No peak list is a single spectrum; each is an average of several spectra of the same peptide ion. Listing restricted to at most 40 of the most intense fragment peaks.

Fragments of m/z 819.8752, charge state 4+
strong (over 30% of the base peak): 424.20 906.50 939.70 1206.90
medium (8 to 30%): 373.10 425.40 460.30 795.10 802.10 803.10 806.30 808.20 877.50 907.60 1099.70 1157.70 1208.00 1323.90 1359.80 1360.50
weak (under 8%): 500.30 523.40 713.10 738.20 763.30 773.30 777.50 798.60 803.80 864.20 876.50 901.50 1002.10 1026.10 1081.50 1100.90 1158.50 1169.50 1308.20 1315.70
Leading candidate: YPEVNASIDGDDVVYHNYFDVSM(ox)AVSTPR (prob. 0.90)
Modified residues: oxidation on M23
Molecular formula: C144H210N36O50S
From protein: Dihydrolipoyllysine-residue succinyltransferase component of 2-oxoglutarate dehydrogenase complex (sucB, P0AFG6)
Position in protein: 249-277
Peak identities:
373.10: y3
460.30: y4
777.50: y7
802.10: y21 3+
1157.70: b20 2+
1206.90: b21 2+
1323.90: b23 2+
1359.80: b24 2+

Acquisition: The sample comes from Escherichia coli. Fragmentation = CID. The fragment scans are low resolution (about ±0.5 m/z).